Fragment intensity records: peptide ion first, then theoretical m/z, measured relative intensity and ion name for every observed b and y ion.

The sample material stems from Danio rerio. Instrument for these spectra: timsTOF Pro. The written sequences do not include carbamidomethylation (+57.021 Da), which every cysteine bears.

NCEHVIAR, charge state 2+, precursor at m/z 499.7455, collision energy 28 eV
(884.441,24) <y7>
(824.372,25) <b7>
(753.335,15) <b6>
(724.410,38) <y6>
(640.251,13) <b5>
(595.367,41) <y5>
(541.182,5) <b4>
(458.309,97) <y4>
(404.123,55) <b3>
(359.240,100) <y3>
(275.081,23) <b2>
(246.156,16) <y2>

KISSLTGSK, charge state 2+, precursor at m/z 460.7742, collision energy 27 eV
(792.446,20) <y8>
(774.436,11) <b8>
(687.404,15) <b7>
(679.362,100) <y7>
(630.382,14) <b6>
(592.330,8) <y6>
(529.334,17) <b5>
(505.298,10) <y5>
(416.250,9) <b4>
(392.214,53) <y4>
(329.218,15) <b3>
(291.166,9) <y3>
(242.186,16) <b2>
(234.145,5) <y2>

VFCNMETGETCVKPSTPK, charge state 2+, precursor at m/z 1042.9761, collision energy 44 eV
(1433.694,100) <y13>
(1304.651,15) <y12>
(1169.460,50) <b10>
(1146.582,15) <y10>
(1068.412,14) <b9>
(1017.540,15) <y9>
(939.370,21) <b8>
(916.492,35) <y8>
(882.348,64) <b7>
(781.301,14) <b6>
(756.461,33) <y7>
(657.393,56) <y6>
(652.258,58) <b5>
(529.298,73) <y5>
(521.218,83) <b4>
(432.245,38) <y4>
(407.175,68) <b3>
(345.213,85) <y3>
(247.144,36) <b2>
(244.166,61) <y2>

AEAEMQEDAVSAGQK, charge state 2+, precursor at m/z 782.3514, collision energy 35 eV
(1292.579,16) <y12>
(1074.441,71) <b10>
(1032.496,29) <y10>
(904.437,50) <y9>
(904.335,18) <b8>
(775.394,34) <y8>
(660.266,21) <b6>
(589.330,48) <y6>
(532.207,18) <b5>
(490.262,73) <y5>
(403.230,60) <y4>
(401.167,37) <b4>
(332.193,39) <y3>
(272.124,100) <b3>

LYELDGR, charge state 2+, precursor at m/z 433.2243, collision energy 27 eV
(752.357,37) <y6>
(589.294,100) <y5>
(460.251,88) <y4>
(406.197,4) <b3>
(347.167,58) <y3>
(277.155,4) <b2>
(232.140,28) <y2>

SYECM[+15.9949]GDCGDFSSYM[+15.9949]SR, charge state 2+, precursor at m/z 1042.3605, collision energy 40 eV
(1225.461,47) <y10>
(1191.339,15) <b10>
(1065.431,88) <y9>
(1008.409,41) <y8>
(893.382,20) <y7>
(859.260,54) <b7>
(746.314,42) <y6>
(744.233,31) <b6>
(687.211,17) <b5>
(659.282,86) <y5>
(572.250,17) <y4>
(540.176,73) <b4>
(409.186,53) <y3>
(380.145,53) <b3>
(262.151,100) <y2>

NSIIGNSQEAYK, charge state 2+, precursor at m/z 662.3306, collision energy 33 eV
(1209.611,10) <y11>
(1122.579,20) <y10>
(1009.495,32) <y9>
(896.411,87) <y8>
(839.389,20) <y7>
(725.346,47) <y6>
(686.347,43) <b7>
(638.314,25) <y5>
(599.315,32) <b6>
(510.256,45) <y4>
(428.250,32) <b4>
(381.213,10) <y3>
(315.166,100) <b3>
(310.176,41) <y2>
(202.082,25) <b2>

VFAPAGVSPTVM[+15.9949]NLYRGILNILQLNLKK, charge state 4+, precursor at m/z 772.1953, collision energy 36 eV
(1336.270,34) <y24^2>
(1300.751,44) <y23^2>
(1222.707,20) <y21^2>
(1179.191,10) <y20^2>
(1130.664,30) <y19^2>
(1083.688,8) <y9>
(1080.140,32) <y18^2>
(1059.064,16) <b20^2>
(1030.606,89) <y17^2>
(1026.562,39) <b11>
(969.646,38) <y8>
(957.088,43) <y16^2>
(927.493,16) <b10>
(900.067,59) <y15^2>
(888.959,7) <b17^2>
(856.561,61) <y7>
(843.525,32) <y14^2>
(761.993,30) <y13^2>
(743.477,100) <y6>
(729.393,31) <b8>
(642.361,36) <b7>
(615.419,82) <y5>
(598.890,43) <y10^2>
(543.293,61) <b6>
(542.348,35) <y9^2>
(502.335,54) <y4>
(486.271,19) <b5>
(485.326,28) <y8^2>
(428.784,67) <y7^2>
(388.292,20) <y3>
(318.181,20) <b3>
(308.213,42) <y5^2>
(275.208,19) <y2>
(247.144,36) <b2>

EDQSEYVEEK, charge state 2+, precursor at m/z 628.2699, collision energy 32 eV
(1011.463,17) <y8>
(883.404,76) <y7>
(796.372,72) <y6>
(752.273,43) <b6>
(667.330,22) <y5>
(589.210,69) <b5>
(504.266,78) <y4>
(460.167,63) <b4>
(405.198,100) <y3>
(373.135,94) <b3>
(276.155,65) <y2>
(245.077,69) <b2>

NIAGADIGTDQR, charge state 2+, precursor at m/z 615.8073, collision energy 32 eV
(1116.564,4) <y11>
(1003.480,28) <y10>
(875.422,100) <y8>
(813.410,11) <b9>
(712.362,11) <b8>
(689.358,15) <y6>
(655.341,5) <b7>
(576.274,28) <y5>
(542.257,5) <b6>
(356.193,23) <b4>
(303.178,23) <y2>
(228.134,15) <b2>

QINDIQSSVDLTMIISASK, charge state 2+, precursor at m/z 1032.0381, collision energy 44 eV
(1479.772,11) <y14>
(1445.694,43) <b13>
(1351.714,29) <y13>
(1264.682,18) <y12>
(1213.606,52) <b11>
(1177.650,11) <y11>
(1078.581,14) <y10>
(985.495,53) <b9>
(963.554,11) <y9>
(886.427,13) <b8>
(850.470,48) <y8>
(749.423,35) <y7>
(712.362,61) <b6>
(618.382,56) <y6>
(584.304,58) <b5>
(505.298,39) <y5>
(471.220,100) <b4>
(392.214,38) <y4>

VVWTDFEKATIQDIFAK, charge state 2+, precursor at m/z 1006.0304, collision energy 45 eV
(1533.758,1) <b13>
(1418.731,1) <b12>
(1263.694,1) <y11>
(1177.589,2) <b10>
(1134.652,1) <y10>
(1076.541,2) <b9>
(1006.557,100) <y9>
(1005.504,1) <b8>
(935.520,1) <y8>
(877.409,1) <b7>
(834.472,1) <y7>
(748.366,3) <b6>
(721.388,2) <y6>
(601.298,1) <b5>
(593.329,1) <y5>
(486.271,3) <b4>
(478.302,1) <y4>
(385.223,5) <b3>
(365.218,3) <y3>
(218.150,2) <y2>

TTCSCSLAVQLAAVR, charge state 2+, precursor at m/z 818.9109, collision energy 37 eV
(1434.719,15) <y13>
(1274.688,18) <y12>
(1108.476,15) <b10>
(1027.626,28) <y10>
(980.418,28) <b9>
(940.594,14) <y9>
(881.349,26) <b8>
(827.510,30) <y8>
(810.312,22) <b7>
(756.473,100) <y7>
(657.404,28) <y6>
(610.196,17) <b5>
(529.346,23) <y5>
(450.165,22) <b4>
(416.262,28) <y4>
(345.224,20) <y3>
(274.187,14) <y2>

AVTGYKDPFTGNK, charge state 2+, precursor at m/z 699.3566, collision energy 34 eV
(1251.600,14) <b12>
(1227.600,9) <y11>
(1137.557,24) <b11>
(1126.553,23) <y10>
(1080.536,27) <b10>
(979.488,16) <b9>
(906.468,8) <y8>
(778.373,32) <y7>
(735.367,32) <b7>
(663.346,100) <y6>
(620.340,17) <b6>
(566.293,42) <y5>
(492.245,14) <b5>
(419.225,63) <y4>
(329.182,40) <b4>
(318.177,57) <y3>
(272.160,20) <b3>
(261.156,36) <y2>